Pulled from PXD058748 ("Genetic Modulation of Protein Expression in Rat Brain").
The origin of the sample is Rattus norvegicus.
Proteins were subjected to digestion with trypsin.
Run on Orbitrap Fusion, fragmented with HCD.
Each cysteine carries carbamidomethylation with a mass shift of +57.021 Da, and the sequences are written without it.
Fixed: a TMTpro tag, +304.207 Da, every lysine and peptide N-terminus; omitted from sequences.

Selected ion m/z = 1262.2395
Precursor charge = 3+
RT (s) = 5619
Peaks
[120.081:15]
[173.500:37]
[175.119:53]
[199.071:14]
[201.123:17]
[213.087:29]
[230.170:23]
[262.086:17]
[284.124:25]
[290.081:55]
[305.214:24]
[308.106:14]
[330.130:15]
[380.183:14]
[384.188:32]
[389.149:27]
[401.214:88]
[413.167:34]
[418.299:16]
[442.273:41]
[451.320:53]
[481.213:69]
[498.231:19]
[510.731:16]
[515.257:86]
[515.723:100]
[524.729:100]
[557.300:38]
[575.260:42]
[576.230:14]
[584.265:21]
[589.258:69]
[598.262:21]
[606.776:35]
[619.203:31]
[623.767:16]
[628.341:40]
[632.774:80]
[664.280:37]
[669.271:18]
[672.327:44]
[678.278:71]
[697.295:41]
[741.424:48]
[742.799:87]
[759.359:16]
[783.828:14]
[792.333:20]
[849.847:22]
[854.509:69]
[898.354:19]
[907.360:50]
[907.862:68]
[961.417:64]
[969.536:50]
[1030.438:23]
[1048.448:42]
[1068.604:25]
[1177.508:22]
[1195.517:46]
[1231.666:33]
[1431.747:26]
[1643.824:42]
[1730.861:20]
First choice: HDDSSDSFCEVDDIQSPDAEYVDLLLNPER
Conf.: very strong, 99%
Molecular formula: C154[13C]7H243N39[15N]2O62S
Calculated mass: 3783.7018 Da
Error: -1.4 ppm
Explained intensity: 79%
Bonds covered: 24 of 29
Source protein: ERO1-like protein alpha (Ero1a, Q8R4A1)
Protein positions: 157-186
Precursor neutral mass: 3783.697 Da
Residues the ladder does not order: S5-D6, I14-Q15, P17-D18, A19-E20, P28-E29
Assignments:
175.119  y1+
401.214  y3+
515.257  y4+
628.341  y5+
741.424  y6+
854.509  y7+
969.536  y8+
1068.604  y9+
1231.666  y10+
1431.747  y12+
1643.824  y14+
1730.861  y15+
442.273  b1+
557.300  b2+
672.327  b3+
759.359  b4+
380.183  b4++
961.417  b6+
481.213  b6++
1048.448  b7+
524.729  b7++
1195.517  b8+
598.262  b8++
678.278  b9++
742.799  b10++
792.333  b11++
849.847  b12++
907.360  b13++
384.188  y3-NH3+
498.231  y4-NH3+
1030.438  b7-H2O+
515.723  b7-H2O++
589.258  b8-H2O++
669.271  b9-H2O++
898.354  b13-H2O++
213.087  int. PD
262.086  int. CE-CO
284.124  int. PDA
290.081  int. CE
308.106  int. FC
330.130  int. VDD
389.149  int. CEV
413.167  int. PDAE
576.230  int. PDAEY
120.081  F immonium
305.214  whole tag
907.862  b13++ isotope